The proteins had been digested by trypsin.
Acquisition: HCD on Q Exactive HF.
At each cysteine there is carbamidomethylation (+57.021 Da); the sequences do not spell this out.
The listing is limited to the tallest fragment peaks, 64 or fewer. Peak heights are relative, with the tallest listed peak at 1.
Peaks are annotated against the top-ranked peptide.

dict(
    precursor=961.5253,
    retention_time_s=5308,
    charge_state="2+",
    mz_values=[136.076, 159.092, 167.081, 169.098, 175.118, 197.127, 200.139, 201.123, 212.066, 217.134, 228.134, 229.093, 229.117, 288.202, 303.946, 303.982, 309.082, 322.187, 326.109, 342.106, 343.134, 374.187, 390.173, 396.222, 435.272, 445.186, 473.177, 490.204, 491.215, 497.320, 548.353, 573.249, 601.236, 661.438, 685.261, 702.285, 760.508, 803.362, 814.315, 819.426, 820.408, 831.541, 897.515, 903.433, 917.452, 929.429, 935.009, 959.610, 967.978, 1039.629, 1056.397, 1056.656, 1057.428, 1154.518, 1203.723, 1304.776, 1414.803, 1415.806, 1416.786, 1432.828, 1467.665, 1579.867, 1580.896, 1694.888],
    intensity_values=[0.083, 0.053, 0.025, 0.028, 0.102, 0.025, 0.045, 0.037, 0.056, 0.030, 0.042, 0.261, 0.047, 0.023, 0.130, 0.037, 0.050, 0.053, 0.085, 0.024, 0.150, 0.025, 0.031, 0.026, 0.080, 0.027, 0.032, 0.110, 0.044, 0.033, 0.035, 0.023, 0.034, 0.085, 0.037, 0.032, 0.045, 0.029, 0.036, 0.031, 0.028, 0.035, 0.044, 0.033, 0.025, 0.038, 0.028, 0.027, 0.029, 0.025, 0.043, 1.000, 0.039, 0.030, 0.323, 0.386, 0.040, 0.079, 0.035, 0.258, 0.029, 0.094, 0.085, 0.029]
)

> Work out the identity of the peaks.
175.118 = y1+; 322.187 = y2+; 435.272 = y3+; 548.353 = y4+; 661.438 = y5+; 760.508 = y6+; 831.541 = y7+; 959.610 = y8+; 1056.656 = y9+; 1203.723 = y10+; 1304.776 = y11+; 1432.828 = y12+; 229.093 = b2+; 343.134 = b3+; 490.204 = b4+; 1039.629 = y9-NH3+; 1415.806 = y12-NH3+; 212.066 = b2-NH3+; 326.109 = b3-NH3+; 473.177 = b4-NH3+; 601.236 = b5-NH3+; 702.285 = b6-NH3+; 396.222 = internal-PQAV

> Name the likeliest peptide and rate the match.
NNNFQTFPQAVLLLFR (probable)

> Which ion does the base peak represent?
For m/z 1056.656, the assignment is y9+: the last 9 residues (PQAVLLLFR), charge 1+.

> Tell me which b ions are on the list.
b2, b3 and b4.

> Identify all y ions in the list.
y1, y2, y3, y4, y5, y6, y7, y8, y9, y10, y11 and y12.

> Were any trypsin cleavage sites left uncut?
None present.